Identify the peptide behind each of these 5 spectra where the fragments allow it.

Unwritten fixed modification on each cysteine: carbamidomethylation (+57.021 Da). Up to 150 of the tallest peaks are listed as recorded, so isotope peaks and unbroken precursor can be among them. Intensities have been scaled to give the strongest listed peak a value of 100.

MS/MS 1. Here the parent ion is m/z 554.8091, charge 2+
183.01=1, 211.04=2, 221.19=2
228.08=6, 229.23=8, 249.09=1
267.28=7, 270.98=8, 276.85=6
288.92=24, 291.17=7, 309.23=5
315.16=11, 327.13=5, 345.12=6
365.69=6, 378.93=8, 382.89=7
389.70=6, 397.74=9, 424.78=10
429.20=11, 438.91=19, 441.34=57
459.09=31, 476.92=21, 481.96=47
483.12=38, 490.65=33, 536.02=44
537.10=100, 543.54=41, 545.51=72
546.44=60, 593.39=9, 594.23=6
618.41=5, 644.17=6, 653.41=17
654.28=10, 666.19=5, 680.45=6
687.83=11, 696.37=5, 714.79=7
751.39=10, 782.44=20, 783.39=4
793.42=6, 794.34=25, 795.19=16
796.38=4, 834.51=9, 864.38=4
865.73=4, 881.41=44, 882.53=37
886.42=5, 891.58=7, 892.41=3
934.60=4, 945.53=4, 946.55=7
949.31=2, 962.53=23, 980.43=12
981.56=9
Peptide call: KVVEHSNPAK
Est. probability: 0.99
Lower-ranked matches: none
Modified residues: none | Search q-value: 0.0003
Identified fragments:
b_2-NH3: 211.04
b_2: 228.08
b_3-H2O: 309.23
y_3: 315.16
b_7 2+: 397.74
y_4: 429.20
y_8 2+: 441.34
b_9 2+ or y_9-H2O 2+: 481.96
y_9 2+: 490.65
prec-H2O 2+: 545.51
b_5: 593.39
y_6: 653.41
b_6: 680.45
y_7: 782.44
y_7 isotope: 783.39
b_7: 794.34
b_7 isotope: 795.19
y_8-NH3: 864.38
y_8: 881.41
b_8: 891.58
b_8 isotope: 892.41
b_9-NH3: 945.53
b_9: 962.53
y_9: 980.43
y_9 isotope: 981.56

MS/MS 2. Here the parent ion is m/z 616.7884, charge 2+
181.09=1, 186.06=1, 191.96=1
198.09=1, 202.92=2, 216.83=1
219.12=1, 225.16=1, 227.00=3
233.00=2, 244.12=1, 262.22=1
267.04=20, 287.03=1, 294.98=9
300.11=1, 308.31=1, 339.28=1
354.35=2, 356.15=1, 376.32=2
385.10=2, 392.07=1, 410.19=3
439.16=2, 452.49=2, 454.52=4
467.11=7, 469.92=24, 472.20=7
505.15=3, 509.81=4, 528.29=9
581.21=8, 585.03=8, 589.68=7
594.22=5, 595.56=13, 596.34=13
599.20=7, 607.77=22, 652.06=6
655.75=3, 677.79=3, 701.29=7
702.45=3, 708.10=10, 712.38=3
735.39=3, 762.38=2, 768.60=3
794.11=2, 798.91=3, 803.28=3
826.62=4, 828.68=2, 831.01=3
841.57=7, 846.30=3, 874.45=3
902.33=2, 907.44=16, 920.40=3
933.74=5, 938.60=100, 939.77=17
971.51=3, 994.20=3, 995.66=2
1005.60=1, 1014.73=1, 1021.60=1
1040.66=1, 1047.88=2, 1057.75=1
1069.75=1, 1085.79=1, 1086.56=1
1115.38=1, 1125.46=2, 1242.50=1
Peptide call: M(+15.99)FPFIM(+15.99)EGTK
Est. probability: 0.99
Lower-ranked matches: none
Modified residues: oxidation on M1 and oxidation on M6 | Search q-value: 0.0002
Identified fragments:
a_2: 267.04
b_2: 294.98
y_8 2+: 469.92
y_5: 581.21
prec-H2O 2+: 607.77
y_7: 841.57
y_8-H2O: 920.40
y_8: 938.60
y_8 isotope: 939.77

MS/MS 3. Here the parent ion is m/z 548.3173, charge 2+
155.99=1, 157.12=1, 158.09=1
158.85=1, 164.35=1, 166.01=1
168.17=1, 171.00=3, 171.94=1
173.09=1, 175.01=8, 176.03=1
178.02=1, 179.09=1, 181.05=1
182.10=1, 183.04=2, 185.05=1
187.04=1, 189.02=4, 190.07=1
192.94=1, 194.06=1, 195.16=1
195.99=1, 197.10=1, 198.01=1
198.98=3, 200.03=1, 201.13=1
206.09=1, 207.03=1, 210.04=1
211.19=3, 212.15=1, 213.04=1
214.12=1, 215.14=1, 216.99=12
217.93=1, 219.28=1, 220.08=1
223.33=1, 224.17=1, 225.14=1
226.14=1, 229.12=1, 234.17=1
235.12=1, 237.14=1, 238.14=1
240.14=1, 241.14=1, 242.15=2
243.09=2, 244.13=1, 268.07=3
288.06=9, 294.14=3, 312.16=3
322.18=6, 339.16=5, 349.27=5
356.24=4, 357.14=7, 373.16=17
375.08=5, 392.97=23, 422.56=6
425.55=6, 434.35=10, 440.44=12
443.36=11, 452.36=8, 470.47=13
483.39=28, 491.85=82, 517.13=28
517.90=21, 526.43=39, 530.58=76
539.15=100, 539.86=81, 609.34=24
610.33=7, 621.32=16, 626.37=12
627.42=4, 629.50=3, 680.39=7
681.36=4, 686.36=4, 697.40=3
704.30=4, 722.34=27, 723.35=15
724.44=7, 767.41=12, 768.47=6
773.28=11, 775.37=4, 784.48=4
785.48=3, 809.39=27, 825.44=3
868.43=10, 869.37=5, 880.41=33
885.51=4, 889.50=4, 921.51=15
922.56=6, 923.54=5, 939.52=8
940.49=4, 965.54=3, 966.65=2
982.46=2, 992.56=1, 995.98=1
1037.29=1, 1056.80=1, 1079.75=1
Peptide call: LPTSAPRPTR
Est. probability: 0.99
Lower-ranked matches: none
Modified residues: none | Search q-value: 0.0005
Identified fragments:
y_1: 175.01
a_2: 183.04
b_2: 211.19
b_3-H2O: 294.14
b_3: 312.16
y_6 2+: 349.27
y_3-NH3: 356.24
y_3: 373.16
y_7 2+: 392.97
y_8-H2O 2+: 434.35
y_8 2+: 443.36
b_5-H2O or b_9-H2O 2+: 452.36
b_5: 470.47
y_9 2+: 491.85
prec-H2O 2+: 539.15
y_5-NH3: 609.34
y_5-NH3 isotope: 610.33
y_5: 626.37
y_5 isotope: 627.42
y_6-NH3: 680.39
y_6-NH3 isotope: 681.36
y_6: 697.40
y_7-NH3: 767.41
y_7-NH3 isotope: 768.47
y_7: 784.48
y_8-NH3: 868.43
y_8-NH3 isotope: 869.37
y_8: 885.51
b_9: 921.51
b_9 isotope: 922.56
y_9-NH3: 965.54
y_9-NH3 isotope: 966.65

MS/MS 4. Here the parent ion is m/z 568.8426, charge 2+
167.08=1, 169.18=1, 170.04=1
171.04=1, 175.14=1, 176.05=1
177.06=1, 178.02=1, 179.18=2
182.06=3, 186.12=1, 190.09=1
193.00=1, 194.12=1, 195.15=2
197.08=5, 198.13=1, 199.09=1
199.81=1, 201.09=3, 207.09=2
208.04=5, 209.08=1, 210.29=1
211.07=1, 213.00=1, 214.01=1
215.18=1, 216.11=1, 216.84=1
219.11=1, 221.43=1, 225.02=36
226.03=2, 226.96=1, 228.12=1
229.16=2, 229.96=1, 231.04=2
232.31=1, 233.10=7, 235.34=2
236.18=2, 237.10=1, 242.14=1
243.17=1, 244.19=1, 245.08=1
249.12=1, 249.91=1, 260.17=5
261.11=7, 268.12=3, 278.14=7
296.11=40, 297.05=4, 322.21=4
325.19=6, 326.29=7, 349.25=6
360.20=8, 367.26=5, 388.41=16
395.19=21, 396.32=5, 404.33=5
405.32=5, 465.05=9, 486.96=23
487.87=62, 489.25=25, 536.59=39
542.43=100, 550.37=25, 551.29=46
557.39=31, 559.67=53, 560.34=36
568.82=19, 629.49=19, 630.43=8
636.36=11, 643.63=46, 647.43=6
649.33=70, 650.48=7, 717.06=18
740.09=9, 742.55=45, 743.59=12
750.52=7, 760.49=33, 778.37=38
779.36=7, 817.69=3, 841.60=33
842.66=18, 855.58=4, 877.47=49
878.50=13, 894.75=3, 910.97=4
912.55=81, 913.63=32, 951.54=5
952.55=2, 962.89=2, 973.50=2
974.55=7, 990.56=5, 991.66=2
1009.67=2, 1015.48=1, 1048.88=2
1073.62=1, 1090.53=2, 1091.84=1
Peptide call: SHAVIQIQIK
Est. probability: 0.99
Lower-ranked matches: none
Modified residues: none | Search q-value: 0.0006
Identified fragments:
a_2: 197.08
b_2: 225.02
y_2: 260.17
a_3: 268.12
b_3-H2O: 278.14
b_3: 296.11
a_4: 367.26
y_3: 388.41
b_4: 395.19
b_4 isotope: 396.32
b_9-H2O 2+: 486.96
prec-H2O 2+: 559.67
y_5: 629.49
y_5 isotope: 630.43
b_6: 636.36
y_6: 742.55
y_6 isotope: 743.59
y_7: 841.60
y_7 isotope: 842.66
b_8: 877.47
b_8 isotope: 878.50
y_8: 912.55
y_8 isotope: 913.63
b_9: 990.56
b_9 isotope: 991.66

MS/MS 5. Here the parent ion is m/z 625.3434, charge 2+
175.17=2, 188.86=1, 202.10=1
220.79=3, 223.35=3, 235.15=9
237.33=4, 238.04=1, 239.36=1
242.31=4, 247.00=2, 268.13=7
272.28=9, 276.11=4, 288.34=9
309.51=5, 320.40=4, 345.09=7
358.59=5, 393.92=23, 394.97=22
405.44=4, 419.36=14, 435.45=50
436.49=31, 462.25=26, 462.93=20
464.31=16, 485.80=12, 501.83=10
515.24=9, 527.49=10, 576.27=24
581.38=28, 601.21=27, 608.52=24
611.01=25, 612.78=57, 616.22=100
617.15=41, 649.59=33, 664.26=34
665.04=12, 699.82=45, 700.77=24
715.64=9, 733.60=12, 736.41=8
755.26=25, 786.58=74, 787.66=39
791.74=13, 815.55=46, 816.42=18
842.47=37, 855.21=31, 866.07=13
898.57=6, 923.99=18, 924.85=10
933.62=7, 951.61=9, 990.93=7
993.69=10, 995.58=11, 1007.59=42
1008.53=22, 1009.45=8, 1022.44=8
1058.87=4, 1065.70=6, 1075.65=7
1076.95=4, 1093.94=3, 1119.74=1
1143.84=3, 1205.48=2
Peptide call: (-17.03)-QRPVHQGFGLK
Est. probability: 0.80
Lower-ranked matches: none
Identified fragments:
y_2-H2O: 242.31
b_2: 268.13
y_7 2+ or b_7 2+: 393.92
b_4 or y_4: 464.31
b_5: 601.21
prec-H2O 2+: 616.22
y_6: 649.59
y_7: 786.58
y_7 isotope: 787.66
b_8: 933.62
a_10: 1075.65

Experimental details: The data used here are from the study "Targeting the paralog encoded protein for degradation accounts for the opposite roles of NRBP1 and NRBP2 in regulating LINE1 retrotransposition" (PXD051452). Sample from Homo sapiens. The study asks how the paralogous pseudokinases NRBP1 and NRBP2 regulate LINE1 retrotransposition. Endogenous NRBP1/2 was immunoprecipitated from MCF-7 cells with an antibody recognising both proteins and compared with a normal rabbit IgG control, in three replicates, to define the interactome. CHAPS lysis, anti-NRBP1/2 or IgG immunoprecipitation on Protein G Dynabeads, 4–12% Bis-Tris gel, in-gel trypsin digestion; nanoLC C18 on LTQ Orbitrap XL (TOP5) or Orbitrap Elite (TOP25), data-dependent acquisition. Protein cleavage by trypsin. The fragment scans are low resolution (about ±0.5 m/z).